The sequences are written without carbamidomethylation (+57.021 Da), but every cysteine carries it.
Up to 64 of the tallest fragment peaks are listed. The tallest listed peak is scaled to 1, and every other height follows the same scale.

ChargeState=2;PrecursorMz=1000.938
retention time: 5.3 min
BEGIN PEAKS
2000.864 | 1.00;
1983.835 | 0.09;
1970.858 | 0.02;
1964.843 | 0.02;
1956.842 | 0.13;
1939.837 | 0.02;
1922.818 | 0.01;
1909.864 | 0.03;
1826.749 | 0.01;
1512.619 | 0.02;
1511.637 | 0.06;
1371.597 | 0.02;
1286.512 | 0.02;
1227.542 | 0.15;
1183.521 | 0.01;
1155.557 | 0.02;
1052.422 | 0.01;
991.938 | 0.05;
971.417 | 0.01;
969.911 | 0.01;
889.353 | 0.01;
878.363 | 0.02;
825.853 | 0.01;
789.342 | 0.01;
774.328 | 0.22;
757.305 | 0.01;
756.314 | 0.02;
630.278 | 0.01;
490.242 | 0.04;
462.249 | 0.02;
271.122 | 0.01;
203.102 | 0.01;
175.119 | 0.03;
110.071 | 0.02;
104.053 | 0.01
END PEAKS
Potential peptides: {"TTMRPQSFYDGSHSCAR": "firm, 99%"}
PTMs: only the fixed ones
Monoisotopic mass: 1999.8629 Da
Intensity explained: 81%
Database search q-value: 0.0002
Residues the ladder does not order: M3-R4, P5-Q6, S7-F8, G11-S12, H13-C15
Interpreted peaks: y1 at 175.119 | y5 at 630.278 | y7 at 774.328 | y8 at 889.353 | y9 at 1052.422 | y11 at 1286.512 | y13 at 1511.637 | y13++ at 756.314 | b2 at 203.102 | b4 at 490.242 | b10 at 1227.542 | b12 at 1371.597 | b15++ at 878.363 | b16 at 1826.749 | y7-NH3 at 757.305 | y14-NH3++ at 825.853 | b14-H2O++ at 789.342 | a4 at 462.249 | p-H2O++ at 991.938 | p at 2000.864 | M immonium at 104.053 | H immonium at 110.071

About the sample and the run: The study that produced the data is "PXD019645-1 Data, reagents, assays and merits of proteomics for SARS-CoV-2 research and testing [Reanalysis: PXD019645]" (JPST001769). Proteins were cut into peptides with trypsin. Run on Orbitrap Fusion Lumos.